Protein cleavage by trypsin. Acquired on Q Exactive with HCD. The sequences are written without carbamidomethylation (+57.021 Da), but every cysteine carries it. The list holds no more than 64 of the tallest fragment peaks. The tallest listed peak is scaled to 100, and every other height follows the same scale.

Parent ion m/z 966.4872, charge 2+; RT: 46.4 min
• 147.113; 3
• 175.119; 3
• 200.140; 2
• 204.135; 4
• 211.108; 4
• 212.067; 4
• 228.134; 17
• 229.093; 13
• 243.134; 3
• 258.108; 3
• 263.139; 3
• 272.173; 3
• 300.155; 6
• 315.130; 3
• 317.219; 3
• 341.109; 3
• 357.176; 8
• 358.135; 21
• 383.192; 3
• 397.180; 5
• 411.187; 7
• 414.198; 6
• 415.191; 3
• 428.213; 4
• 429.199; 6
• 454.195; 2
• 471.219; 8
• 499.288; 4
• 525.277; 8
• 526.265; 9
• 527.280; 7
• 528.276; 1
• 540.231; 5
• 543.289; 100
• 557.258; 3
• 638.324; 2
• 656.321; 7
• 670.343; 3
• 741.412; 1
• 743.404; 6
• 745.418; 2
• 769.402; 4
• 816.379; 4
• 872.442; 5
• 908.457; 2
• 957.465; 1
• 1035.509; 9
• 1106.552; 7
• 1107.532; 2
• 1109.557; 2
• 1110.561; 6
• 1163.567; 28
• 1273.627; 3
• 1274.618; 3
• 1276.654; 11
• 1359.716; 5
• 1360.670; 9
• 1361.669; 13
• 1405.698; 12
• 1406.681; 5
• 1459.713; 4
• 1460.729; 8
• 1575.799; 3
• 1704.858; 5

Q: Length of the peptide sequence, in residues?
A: The peptide has 18 residues.

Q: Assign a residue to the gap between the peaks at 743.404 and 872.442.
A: Gap of 129.038 observed, consistent with residue mass 129.043 for glutamate (E).

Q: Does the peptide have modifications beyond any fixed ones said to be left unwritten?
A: None to report.

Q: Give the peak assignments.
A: 147.113 y1 | 200.140 a2 | 211.108 b2-NH3 | 228.134 b2 | 243.134 int. IE | 258.108 int. QE | 300.155 int. EGI | 315.130 int. QEG | 357.176 b3 | 397.180 int. PGNQ | 414.198 b4 | 428.213 int. QEGI | 429.199 int. EGIE | 499.288 a5 | 526.265 y5-NH3 | 527.280 b5 | 543.289 y5 | 656.321 b6 | 741.412 a7 | 743.404 y7 | 769.402 b7 | 872.442 y8 | 1035.509 y9 | 1106.552 y10 | 1163.567 y11 | 1276.654 y12 | 1405.698 y13 | 1575.799 y15 | 1704.858 y16

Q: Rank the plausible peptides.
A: VQEGIEIGAYESIPGNQK - 0.99

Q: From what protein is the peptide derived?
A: Uncharacterized protein (PSYICH_LOCUS12329, A0A9P0GIT2), residues 47 to 64.

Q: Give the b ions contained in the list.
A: b2, b3, b4, b5, b6 and b7.

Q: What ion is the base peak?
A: It is y5 at m/z 543.289: the last 5 residues (PGNQK), charge 1+.

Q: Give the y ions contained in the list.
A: y1, y5, y7, y8, y9, y10, y11, y12, y13, y15 and y16.